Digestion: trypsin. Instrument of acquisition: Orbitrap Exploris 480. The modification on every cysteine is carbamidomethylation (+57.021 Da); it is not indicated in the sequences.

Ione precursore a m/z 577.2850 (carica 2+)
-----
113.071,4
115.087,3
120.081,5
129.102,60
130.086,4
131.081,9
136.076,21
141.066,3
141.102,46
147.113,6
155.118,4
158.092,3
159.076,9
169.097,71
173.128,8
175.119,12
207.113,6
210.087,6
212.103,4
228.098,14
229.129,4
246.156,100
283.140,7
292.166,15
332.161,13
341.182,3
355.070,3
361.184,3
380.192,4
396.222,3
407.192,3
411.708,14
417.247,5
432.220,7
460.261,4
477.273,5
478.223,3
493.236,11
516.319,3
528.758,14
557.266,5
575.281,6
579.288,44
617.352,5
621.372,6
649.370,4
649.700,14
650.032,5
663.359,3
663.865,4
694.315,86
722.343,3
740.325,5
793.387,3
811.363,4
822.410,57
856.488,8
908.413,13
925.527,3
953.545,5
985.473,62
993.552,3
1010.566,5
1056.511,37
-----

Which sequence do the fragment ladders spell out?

From precursor m/z 577.2850 and charge 2+, the neutral mass comes to 1152.555 Da.

The y series is read from the C-terminus and starts from water plus a proton (19.018):
y1 175.119: +156.101 = R
y2 246.156: +71.037 = A
y3 361.184: +115.028 = D
y4 432.220: +71.036 = A
y5 579.288: +147.068 = F
y6 694.315: +115.027 = D
y7 822.410: +128.095 = K
y8 985.473: +163.063 = Y
y9 1056.511: +71.038 = A
Final y -> MH+: 97.05 = P

b-ion ladder, read starting at the N-terminus, from a single proton (1.007):
b2 169.097: +168.090 = a gap, perhaps A + P
b3 332.161: +163.064 = Y
b5 575.281: +243.120 = a gap, perhaps D + K, or G + W, or R + S
b7 793.387: +218.106 = a gap, perhaps A + F
b8 908.413: +115.026 = D
From the last b ion up to MH+ less water: 227.14 = a gap, perhaps A + R, or L/I + N, or Q + V

The assignment is PAYKDFADAR, and calculation gives its mass as 1152.556 Da.

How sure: confident, 99%
Fragment ions: y2 at 246.156; y6 at 694.315; b2 at 169.097; y8 at 985.473; y7 at 822.410; a2 at 141.102; y5 at 579.288; y9 at 1056.511; immonium Y at 136.076; int. YK at 292.166; y9^2+ at 528.758; y7^2+ at 411.708; b3 at 332.161; b8 at 908.413; y1 at 175.119; y8^2+ at 493.236; y4 at 432.220; b5 at 575.281; b5-H2O at 557.266; immonium F at 120.081; y2-NH3 at 229.129; y3 at 361.184; int. YKD at 407.192; y1-NH3 at 158.092; b7 at 793.387